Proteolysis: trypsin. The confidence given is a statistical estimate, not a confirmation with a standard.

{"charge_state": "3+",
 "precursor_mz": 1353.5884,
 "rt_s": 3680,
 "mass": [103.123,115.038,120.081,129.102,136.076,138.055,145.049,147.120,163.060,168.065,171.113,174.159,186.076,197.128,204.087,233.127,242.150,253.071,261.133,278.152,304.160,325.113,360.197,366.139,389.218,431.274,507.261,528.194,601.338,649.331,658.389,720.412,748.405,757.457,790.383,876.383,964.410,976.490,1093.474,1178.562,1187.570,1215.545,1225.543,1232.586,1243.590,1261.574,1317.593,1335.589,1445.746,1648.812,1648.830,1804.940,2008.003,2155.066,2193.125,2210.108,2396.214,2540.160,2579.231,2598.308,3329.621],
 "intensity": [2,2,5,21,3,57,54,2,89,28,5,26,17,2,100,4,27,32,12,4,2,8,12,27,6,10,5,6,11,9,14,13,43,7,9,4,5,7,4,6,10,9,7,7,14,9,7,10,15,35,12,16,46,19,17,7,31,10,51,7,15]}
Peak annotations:
ion	m/z
y6	658.389
y7	757.457
y13	1445.746
y16	1804.940
y17++	976.490
b2	171.113
b3	242.150
b4	389.218
b6	649.331
b7	748.405
y1-H2O	129.102
a7	720.412
oxonium HexNAc fragment	138.055
oxonium HexNAc-2H2O	168.065
oxonium HexNAc-H2O	186.076
oxonium HexNAc	204.087
oxonium HexHexNAc	366.139
oxonium Hex2HexNAc	528.194
Y0	2193.125
Y1	2396.214
internal-VP	197.128
internal-FPYV	507.261
imm. F	120.081
imm. Y	136.076
Matches: {"GIAFPYVPDN(+1864.63)NTFVNLGLNK via the M+1 peak": "good"}
Formula: C172H269N27O84; Share of listed intensity explained: 46%; Cleavages seen: 7 of 19; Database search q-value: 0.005; Order not fixed by the main ion series: G1-I2, P5-Y6, P8-F13, N15-K20